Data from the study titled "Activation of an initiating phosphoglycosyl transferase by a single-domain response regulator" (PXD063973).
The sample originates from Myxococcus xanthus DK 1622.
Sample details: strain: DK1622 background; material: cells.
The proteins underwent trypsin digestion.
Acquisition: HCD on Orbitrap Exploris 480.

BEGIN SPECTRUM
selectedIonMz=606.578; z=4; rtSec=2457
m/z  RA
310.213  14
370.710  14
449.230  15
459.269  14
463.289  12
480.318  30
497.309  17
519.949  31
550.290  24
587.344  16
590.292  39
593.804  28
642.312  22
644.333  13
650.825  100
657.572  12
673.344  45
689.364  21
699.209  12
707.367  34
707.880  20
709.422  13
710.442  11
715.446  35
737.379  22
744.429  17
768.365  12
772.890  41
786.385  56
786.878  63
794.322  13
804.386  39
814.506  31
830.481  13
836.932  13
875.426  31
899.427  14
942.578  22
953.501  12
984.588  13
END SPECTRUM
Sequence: GLPVIVATQMLNSMIDNPRPTR (confidence 90%)
Modifications: none
Molecular formula: C104H179N31O31S2
Calculated mass: 2422.2825 Da
Bond coverage: 7 of 21
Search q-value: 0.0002
Protein match: Pyruvate kinase (pyk, Q1CYU9)
Observed mass: 2422.283 Da
Peaks accounted for: 310.213 = LPV internal; 370.710 = y6^2+; 480.318 = b5; 550.290 = y9^2+; 593.804 = y10^2+; 642.312 = y11-NH3^2+; 650.825 = y11^2+; 707.367 = y12^2+; 772.890 = y13^2+